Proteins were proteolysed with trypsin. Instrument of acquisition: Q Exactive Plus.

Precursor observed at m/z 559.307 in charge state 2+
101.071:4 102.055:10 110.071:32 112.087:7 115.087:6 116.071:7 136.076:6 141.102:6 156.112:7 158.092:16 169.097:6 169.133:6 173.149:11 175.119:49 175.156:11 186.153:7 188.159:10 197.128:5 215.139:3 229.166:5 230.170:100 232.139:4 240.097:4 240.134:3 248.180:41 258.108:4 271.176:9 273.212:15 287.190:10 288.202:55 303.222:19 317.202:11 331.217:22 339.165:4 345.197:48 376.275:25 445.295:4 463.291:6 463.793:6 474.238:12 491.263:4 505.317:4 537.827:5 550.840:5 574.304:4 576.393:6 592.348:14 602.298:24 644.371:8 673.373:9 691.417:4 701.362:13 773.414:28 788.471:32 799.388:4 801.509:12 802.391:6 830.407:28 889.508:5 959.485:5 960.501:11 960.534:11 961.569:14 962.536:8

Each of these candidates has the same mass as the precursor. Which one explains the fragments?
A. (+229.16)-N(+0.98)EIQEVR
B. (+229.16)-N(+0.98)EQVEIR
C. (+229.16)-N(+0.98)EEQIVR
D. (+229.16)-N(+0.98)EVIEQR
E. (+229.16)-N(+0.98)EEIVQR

Choose B, (+229.16)-N(+0.98)EQVEIR. Matched b and y ions per candidate: 5 for A, 9 for B, 5 for C, 5 for D and 5 for E.

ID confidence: very strong, 99%
Fragment ions:
mz,ion
101.07,Q immonium
102.06,E immonium
112.09,R-NH3 immonium
158.09,y_1-NH3
175.12,y_1
230.17,cleaved tag
271.18,y_2-NH3
288.20,y_2
317.20,a_1
345.20,b_1
474.24,b_2
574.30,a_3
602.30,b_3
644.37,y_5
673.37,a_4
701.36,b_4
773.41,y_6
830.41,b_5